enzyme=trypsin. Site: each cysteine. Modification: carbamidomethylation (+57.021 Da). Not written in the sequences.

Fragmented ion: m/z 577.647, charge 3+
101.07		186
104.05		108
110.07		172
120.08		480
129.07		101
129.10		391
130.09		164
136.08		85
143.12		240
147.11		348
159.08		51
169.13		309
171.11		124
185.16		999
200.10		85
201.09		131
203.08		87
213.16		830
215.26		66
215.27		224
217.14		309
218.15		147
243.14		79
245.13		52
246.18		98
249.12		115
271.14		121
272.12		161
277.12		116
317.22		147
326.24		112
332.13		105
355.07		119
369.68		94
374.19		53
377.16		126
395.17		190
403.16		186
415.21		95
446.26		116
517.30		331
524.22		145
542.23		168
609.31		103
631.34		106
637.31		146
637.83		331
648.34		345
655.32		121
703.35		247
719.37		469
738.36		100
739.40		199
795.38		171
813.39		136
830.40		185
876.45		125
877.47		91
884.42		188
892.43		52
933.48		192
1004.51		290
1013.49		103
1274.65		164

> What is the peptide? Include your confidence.
LVIMGGGVAGHTTATFAK - secure, 99%

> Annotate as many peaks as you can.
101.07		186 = internal AG-CO
104.05		108 = imm M
110.07		172 = imm H
120.08		480 = imm F
129.07		101 = internal AG
129.10		391 = y1-H2O
130.09		164 = y1-NH3
136.08		85 = n/a
143.12		240 = internal VA-CO
147.11		348 = y1
159.08		51 = n/a
169.13		309 = n/a
171.11		124 = internal VA
185.16		999 = a2
200.10		85 = n/a
201.09		131 = n/a
203.08		87 = n/a
213.16		830 = b2
215.26		66 = n/a
215.27		224 = n/a
217.14		309 = internal IM-CO
218.15		147 = y2
243.14		79 = n/a
245.13		52 = internal IM
246.18		98 = n/a
249.12		115 = internal TF
271.14		121 = internal GGGV
272.12		161 = n/a
277.12		116 = n/a
317.22		147 = n/a
326.24		112 = b3
332.13		105 = n/a
355.07		119 = n/a
369.68		94 = n/a
374.19		53 = n/a
377.16		126 = n/a
395.17		190 = n/a
403.16		186 = n/a
415.21		95 = n/a
446.26		116 = n/a
517.30		331 = n/a
524.22		145 = n/a
542.23		168 = n/a
609.31		103 = y13++
631.34		106 = n/a
637.31		146 = n/a
637.83		331 = y14++
648.34		345 = n/a
655.32		121 = n/a
703.35		247 = y15++
719.37		469 = n/a
738.36		100 = n/a
739.40		199 = y7
795.38		171 = n/a
813.39		136 = n/a
830.40		185 = n/a
876.45		125 = y8
877.47		91 = n/a
884.42		188 = n/a
892.43		52 = n/a
933.48		192 = y9
1004.51		290 = y10
1013.49		103 = n/a
1274.65		164 = y14
Looks chimeric with: EQHFITGAQAMAEAVK/3 at m/z 577.62, with y2 = 246.18 | y3 = 317.22 | b3 = 395.17 | y4 = 446.26 | y5 = 517.30 | b4 = 542.23 | y6 = 648.34 | b5 = 655.32 | y7 = 719.37 | b7 = 813.39 | b8 = 884.42